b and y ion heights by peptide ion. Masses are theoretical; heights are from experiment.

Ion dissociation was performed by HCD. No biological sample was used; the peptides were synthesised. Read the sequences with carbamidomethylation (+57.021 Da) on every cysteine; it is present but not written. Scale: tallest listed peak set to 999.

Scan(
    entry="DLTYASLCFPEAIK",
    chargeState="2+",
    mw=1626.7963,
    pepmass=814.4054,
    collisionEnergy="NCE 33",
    mz=np.array([147.113, 229.118, 260.197, 330.166, 331.234, 432.718, 460.277, 493.229, 557.329, 564.266, 651.298, 704.398, 764.383, 864.428, 924.413, 977.512, 1064.544, 1135.582, 1298.645, 1399.693]),
    h=np.array([170, 549, 90, 480, 150, 30, 40, 50, 969, 90, 40, 380, 10, 629, 20, 340, 999, 809, 310, 100]),
    ion=["y1+", "b2+", "y2+", "b3+", "y3+", "y7++", "y4+", "b4+", "y5+", "b5+", "b6+", "y6+", "b7+", "y7+", "b8+", "y8+", "y9+", "y10+", "y11+", "y12+"]
)

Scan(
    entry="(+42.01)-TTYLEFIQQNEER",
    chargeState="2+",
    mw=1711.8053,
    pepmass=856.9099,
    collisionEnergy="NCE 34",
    mz=np.array([175.119, 245.113, 304.162, 408.177, 433.204, 521.261, 547.247, 650.303, 675.306, 803.364, 916.448, 1063.517, 1192.559, 1305.643]),
    h=np.array([350, 80, 220, 999, 80, 619, 240, 310, 290, 709, 440, 529, 619, 220]),
    ion=["y1+", "b2+", "y2+", "b3+", "y3+", "b4+", "y4+", "b5+", "y5+", "y6+", "y7+", "y8+", "y9+", "y10+"]
)

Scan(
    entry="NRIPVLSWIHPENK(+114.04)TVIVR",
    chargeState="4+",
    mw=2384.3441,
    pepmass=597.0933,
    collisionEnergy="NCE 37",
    mz=np.array([175.119, 192.621, 241.148, 271.151, 274.187, 384.235, 387.271, 486.340, 580.357, 585.336, 587.388, 608.851, 653.865, 693.441, 710.407, 721.899, 778.920, 780.473, 803.447, 846.963, 903.505, 943.568, 966.552, 1056.589, 1072.611, 1079.636, 1169.664, 1216.695, 1306.723]),
    h=np.array([490, 20, 90, 230, 130, 999, 380, 460, 949, 260, 360, 80, 230, 180, 60, 50, 90, 160, 70, 120, 60, 80, 90, 40, 70, 120, 769, 110, 100]),
    ion=["y1+", "b3++", "b4++", "b2+", "y2+", "b3+", "y3+", "y4+", "b5+", "y9++", "y5+", "b10++", "y10++", "b6+", "y11++", "b12++", "b13++", "b7+", "y12++", "y13++", "y14++", "y7+", "b8+", "b17++", "y8+", "b9+", "y9+", "b10+", "y10+"]
)

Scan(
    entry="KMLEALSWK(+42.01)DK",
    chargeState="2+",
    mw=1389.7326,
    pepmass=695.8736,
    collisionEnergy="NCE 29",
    mz=np.array([147.113, 260.143, 262.140, 373.227, 432.245, 502.269, 573.307, 618.325, 631.826, 686.391, 705.357, 773.423, 818.441, 889.478, 959.502, 1018.520, 1129.607, 1131.604, 1244.634, 1262.645]),
    h=np.array([180, 130, 160, 150, 170, 100, 110, 170, 20, 170, 420, 60, 320, 450, 60, 450, 120, 999, 120, 589]),
    ion=["y1+", "b2+", "y2+", "b3+", "y3+", "b4+", "b5+", "y4+", "y10++", "b6+", "y5+", "b7+", "y6+", "y7+", "b8+", "y8+", "b9+", "y9+", "b10+", "y10+"]
)

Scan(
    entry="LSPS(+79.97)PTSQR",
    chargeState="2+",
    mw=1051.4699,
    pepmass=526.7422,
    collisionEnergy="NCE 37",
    mz=np.array([175.119, 201.123, 294.659, 303.178, 390.210, 426.684, 470.200, 491.257, 588.310, 939.393]),
    h=np.array([140, 70, 110, 40, 140, 410, 30, 210, 999, 10]),
    ion=["y1+", "b2+", "y5++", "y2+", "y3+", "y7++", "y8++", "y4+", "y5+", "y8+"]
)

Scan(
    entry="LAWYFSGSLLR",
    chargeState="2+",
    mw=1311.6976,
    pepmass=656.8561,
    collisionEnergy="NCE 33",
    mz=np.array([175.119, 185.128, 288.203, 371.208, 401.287, 488.319, 534.271, 545.341, 632.373, 779.441, 942.504, 1128.584, 1199.621]),
    h=np.array([80, 120, 20, 200, 20, 30, 40, 250, 549, 999, 769, 200, 80]),
    ion=["y1+", "b2+", "y2+", "b3+", "y3+", "y4+", "b4+", "y5+", "y6+", "y7+", "y8+", "y9+", "y10+"]
)

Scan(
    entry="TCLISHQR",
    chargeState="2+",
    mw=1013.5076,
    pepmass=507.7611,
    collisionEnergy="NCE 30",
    mz=np.array([175.119, 262.086, 264.138, 303.178, 320.680, 375.170, 377.222, 440.236, 457.237, 488.254, 527.268, 640.353, 753.437, 913.467]),
    h=np.array([150, 749, 20, 120, 10, 400, 90, 190, 300, 30, 999, 939, 979, 40]),
    ion=["y1+", "b2+", "y4++", "y2+", "y5++", "b3+", "y6++", "y3+", "y7++", "b4+", "y4+", "y5+", "y6+", "y7+"]
)

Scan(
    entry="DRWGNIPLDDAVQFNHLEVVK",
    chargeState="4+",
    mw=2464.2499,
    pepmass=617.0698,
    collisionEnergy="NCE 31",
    mz=np.array([147.113, 173.128, 242.150, 246.181, 272.135, 315.143, 345.250, 362.721, 371.685, 420.212, 474.292, 515.236, 557.306, 575.305, 587.376, 606.840, 629.279, 642.359, 699.872, 724.435, 742.363, 757.386, 813.928, 838.478, 862.454, 985.547, 1113.605, 1212.674]),
    h=np.array([200, 30, 20, 90, 30, 60, 50, 20, 50, 50, 50, 60, 60, 300, 40, 60, 999, 80, 90, 40, 519, 260, 150, 100, 390, 140, 130, 50]),
    ion=["y1+", "y3++", "y6+++", "y2+", "b2+", "b5++", "y3+", "y6++", "b6++", "b7++", "y4+", "b4+", "y9++", "y15+++", "y5+", "y10++", "b5+", "y11++", "y12++", "y6+", "b6+", "y13++", "y14++", "y7+", "y15++", "y8+", "y9+", "y10+"]
)

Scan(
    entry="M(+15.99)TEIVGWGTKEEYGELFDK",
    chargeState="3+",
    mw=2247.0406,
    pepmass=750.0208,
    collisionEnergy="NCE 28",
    mz=np.array([147.113, 249.090, 262.140, 326.171, 378.133, 409.208, 491.217, 522.292, 590.285, 629.304, 647.307, 651.335, 679.827, 708.356, 801.378, 829.888, 833.386, 863.885, 871.420, 879.423, 935.965, 1000.486, 1051.010, 1129.505, 1257.600, 1358.647, 1415.669, 1601.748, 1658.770]),
    h=np.array([130, 470, 200, 60, 260, 180, 160, 130, 50, 90, 10, 30, 40, 420, 210, 999, 10, 10, 180, 959, 559, 699, 180, 180, 70, 20, 100, 20, 30]),
    ion=["y1+", "b2+", "y2+", "y5++", "b3+", "y3+", "b4+", "y4+", "b5+", "y10++", "b6+", "y5+", "y11++", "y6+", "y13++", "y14++", "b7+", "b15++", "y7+", "y15++", "y16++", "y17++", "y18++", "y9+", "y10+", "y11+", "y12+", "y13+", "y14+"]
)